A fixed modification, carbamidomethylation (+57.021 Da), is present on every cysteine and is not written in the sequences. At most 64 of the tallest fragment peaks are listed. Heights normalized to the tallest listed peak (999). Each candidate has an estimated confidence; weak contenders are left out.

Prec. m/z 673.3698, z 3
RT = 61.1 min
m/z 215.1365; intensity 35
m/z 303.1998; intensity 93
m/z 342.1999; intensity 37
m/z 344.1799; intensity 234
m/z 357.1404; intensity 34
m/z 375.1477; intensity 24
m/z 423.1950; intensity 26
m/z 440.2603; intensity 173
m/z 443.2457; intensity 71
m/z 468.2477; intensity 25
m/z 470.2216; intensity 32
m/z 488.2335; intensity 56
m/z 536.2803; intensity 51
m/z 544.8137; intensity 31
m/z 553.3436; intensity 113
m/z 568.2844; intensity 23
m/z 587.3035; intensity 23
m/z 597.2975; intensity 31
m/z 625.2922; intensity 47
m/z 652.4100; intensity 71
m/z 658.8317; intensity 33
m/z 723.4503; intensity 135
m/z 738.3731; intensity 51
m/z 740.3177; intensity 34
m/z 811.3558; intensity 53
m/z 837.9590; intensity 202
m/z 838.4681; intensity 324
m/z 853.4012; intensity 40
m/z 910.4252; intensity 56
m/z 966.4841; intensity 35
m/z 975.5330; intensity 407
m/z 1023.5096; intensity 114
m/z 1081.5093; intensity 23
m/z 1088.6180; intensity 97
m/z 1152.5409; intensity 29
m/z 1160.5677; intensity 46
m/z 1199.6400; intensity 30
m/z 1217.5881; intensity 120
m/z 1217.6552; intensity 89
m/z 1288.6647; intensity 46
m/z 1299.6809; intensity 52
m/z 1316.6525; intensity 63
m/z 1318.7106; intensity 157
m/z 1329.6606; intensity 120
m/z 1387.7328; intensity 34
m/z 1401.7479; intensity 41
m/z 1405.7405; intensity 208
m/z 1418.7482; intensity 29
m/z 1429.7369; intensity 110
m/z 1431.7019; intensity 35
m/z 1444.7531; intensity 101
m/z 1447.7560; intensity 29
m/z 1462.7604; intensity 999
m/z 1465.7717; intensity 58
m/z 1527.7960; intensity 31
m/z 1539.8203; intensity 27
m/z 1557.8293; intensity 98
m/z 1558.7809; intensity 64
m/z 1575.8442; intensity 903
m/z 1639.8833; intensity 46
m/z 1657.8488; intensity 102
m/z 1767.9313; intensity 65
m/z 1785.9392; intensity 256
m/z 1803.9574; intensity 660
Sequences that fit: {"TIEVIGSTELHDAVIHGVK": "confident, 99%"}
Modifications: none
Theoretical neutral mass: 2017.0844 Da
Precursor error: +1.6 ppm
Matched intensity: 75%
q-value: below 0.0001
Residues whose order the peaks leave open: T1-I2, G17-K19
Matched peaks: b2 (215.1365), y3 (303.1998), int(IEV) (342.1999), b3 (344.1799), int(GSTE) (375.1477), int(HDAV) (423.1950), y4 (440.2603), b4 (443.2457), y10(2+) (544.8137), y5 (553.3436), y6 (652.4100), y7 (723.4503), y16(2+) (837.9590), y8 (838.4681), y9 (975.5330), y10 (1088.6180), y11-18 (1199.6400), y11 (1217.6552), y12 (1318.7106), y13-18 (1387.7328), y13 (1405.7405), y14-18 (1444.7531), b14-18 (1447.7560), y14 (1462.7604), y15-18 (1557.8293), y15 (1575.8442), y17-18 (1785.9392), y17 (1803.9574)

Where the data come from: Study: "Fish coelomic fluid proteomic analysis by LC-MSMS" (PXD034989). The peptides come from proteins digested with trypsin. Acquisition was done on timsTOF Pro.